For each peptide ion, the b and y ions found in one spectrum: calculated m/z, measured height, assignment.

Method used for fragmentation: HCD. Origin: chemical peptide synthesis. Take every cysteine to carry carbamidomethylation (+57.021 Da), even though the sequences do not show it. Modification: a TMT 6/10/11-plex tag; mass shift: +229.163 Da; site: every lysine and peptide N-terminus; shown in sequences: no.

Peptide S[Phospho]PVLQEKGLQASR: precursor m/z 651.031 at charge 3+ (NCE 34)
'175.119','40.0' (y1)|'262.151','6.0' (y2)|'333.188','7.0' (y3)|'397.169','77.0' (b1)|'461.247','6.0' (y4)|
'494.809','24.0' (y7^2)|'559.330','9.0' (y8^2)|'574.331','4.0' (y5)|'593.290','13.0' (b3)|'623.359','22.0' (y9^2)|
'631.352','14.0' (y6)|'660.870','5.0' (b7^2)|'679.901','27.0' (y10^2)|'689.381','5.0' (b8^2)|'706.374','4.0' (b4)|
'729.435','7.0' (y11^2)|'745.923','4.0' (b9^2)|'777.962','100.0' (y12^2)|'809.952','4.0' (b10^2)|'845.471','1.0' (b11^2)|
'888.987','3.0' (b12^2)|'963.475','1.0' (b6)|'988.610','3.0' (y7)|'1117.653','3.0' (y8)|'1245.711','3.0' (y9)|
'1358.795','3.0' (y10)

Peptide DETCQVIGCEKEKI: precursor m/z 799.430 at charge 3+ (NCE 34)
'345.197','96.0' (b1)|'474.240','59.0' (b2)|'488.334','57.0' (y4^2)|'489.360','53.0' (y2)|'552.855','18.0' (y5^2)|
'575.287','42.0' (b3)|'618.402','31.0' (y3)|'632.870','19.0' (y6^2)|'661.381','85.0' (y7^2)|'717.923','49.0' (y8^2)|
'735.318','40.0' (b4)|'767.457','35.0' (y9^2)|'831.487','16.0' (y10^2)|'863.377','100.0' (b5)|'889.945','19.0' (b11^2)|
'911.502','17.0' (y11^2)|'954.466','32.0' (b12^2)|'962.026','22.0' (y12^2)|'962.445','79.0' (b6)|'975.660','8.0' (y4)|
'1026.547','24.0' (y13^2)|'1075.529','47.0' (b7)|'1104.703','9.0' (y5)|'1132.551','9.0' (b8)|'1264.734','8.0' (y6)|
'1321.755','48.0' (y7)|'1421.624','7.0' (b10)|'1434.839','19.0' (y8)

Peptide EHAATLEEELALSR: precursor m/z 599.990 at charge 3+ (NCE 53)
'175.119','23.0' (y1)|'248.639','88.0' (b2^2)|'262.151','8.0' (y2)|'284.158','36.0' (b3^2)|'319.677','12.0' (b4^2)|
'359.213','88.0' (b1)|'370.200','3.0' (b5^2)|'375.235','7.0' (y3)|'446.272','11.0' (y4)|'496.272','100.0' (b2)|
'559.356','8.0' (y5)|'567.309','26.0' (b3)|'638.346','11.0' (b4)|'688.399','4.0' (y6)|'739.394','3.0' (b5)|
'817.441','3.0' (y7)|'946.484','2.0' (y8)